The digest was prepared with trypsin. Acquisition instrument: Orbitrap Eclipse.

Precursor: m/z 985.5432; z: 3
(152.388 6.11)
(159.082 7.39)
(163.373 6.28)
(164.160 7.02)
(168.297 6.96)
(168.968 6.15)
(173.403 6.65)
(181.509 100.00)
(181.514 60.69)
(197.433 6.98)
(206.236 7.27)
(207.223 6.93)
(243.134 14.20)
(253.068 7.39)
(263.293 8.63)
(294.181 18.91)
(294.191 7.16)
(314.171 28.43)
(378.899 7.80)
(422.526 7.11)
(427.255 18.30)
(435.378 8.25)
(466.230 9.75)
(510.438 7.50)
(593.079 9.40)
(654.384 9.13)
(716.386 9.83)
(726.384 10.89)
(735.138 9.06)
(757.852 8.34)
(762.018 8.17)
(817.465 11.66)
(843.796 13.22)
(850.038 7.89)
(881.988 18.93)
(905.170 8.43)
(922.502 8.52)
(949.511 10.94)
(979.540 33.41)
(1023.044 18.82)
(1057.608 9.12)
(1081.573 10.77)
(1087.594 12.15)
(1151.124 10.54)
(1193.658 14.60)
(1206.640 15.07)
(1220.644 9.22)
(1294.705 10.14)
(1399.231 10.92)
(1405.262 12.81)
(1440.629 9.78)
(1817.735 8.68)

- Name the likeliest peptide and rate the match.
  LEALVQQKFPNLAAHTLASPVLFGDFK
Confidence: almost certain, 99%

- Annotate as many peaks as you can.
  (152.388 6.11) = unassigned
(159.082 7.39) = unassigned
(163.373 6.28) = unassigned
(164.160 7.02) = unassigned
(168.297 6.96) = unassigned
(168.968 6.15) = unassigned
(173.403 6.65) = unassigned
(181.509 100.00) = unassigned
(181.514 60.69) = unassigned
(197.433 6.98) = unassigned
(206.236 7.27) = unassigned
(207.223 6.93) = unassigned
(243.134 14.20) = b2
(253.068 7.39) = unassigned
(263.293 8.63) = unassigned
(294.181 18.91) = y2
(294.191 7.16) = unassigned
(314.171 28.43) = b3
(378.899 7.80) = unassigned
(422.526 7.11) = unassigned
(427.255 18.30) = b4
(435.378 8.25) = unassigned
(466.230 9.75) = y4
(510.438 7.50) = unassigned
(593.079 9.40) = unassigned
(654.384 9.13) = b6
(716.386 9.83) = y13^2
(726.384 10.89) = y6
(735.138 9.06) = unassigned
(757.852 8.34) = unassigned
(762.018 8.17) = unassigned
(817.465 11.66) = unassigned
(843.796 13.22) = unassigned
(850.038 7.89) = unassigned
(881.988 18.93) = unassigned
(905.170 8.43) = unassigned
(922.502 8.52) = y8
(949.511 10.94) = y18^2
(979.540 33.41) = precursor-H2O^3
(1023.044 18.82) = y19^2
(1057.608 9.12) = b9
(1081.573 10.77) = unassigned
(1087.594 12.15) = unassigned
(1151.124 10.54) = y21^2
(1193.658 14.60) = y11
(1206.640 15.07) = y22-NH3^2
(1220.644 9.22) = unassigned
(1294.705 10.14) = y12
(1399.231 10.92) = unassigned
(1405.262 12.81) = unassigned
(1440.629 9.78) = unassigned
(1817.735 8.68) = unassigned

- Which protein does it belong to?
  Dynein-1-alpha heavy chain, flagellar inner arm I1 complex (DHC1, Q9SMH3), residues 2844 to 2870 (other genes whose proteins hold it: 1).

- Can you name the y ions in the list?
  y2, y4, y6, y8, y11, y12, y13, y18, y19 and y21.

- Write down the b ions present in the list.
  b2, b3, b4, b6 and b9.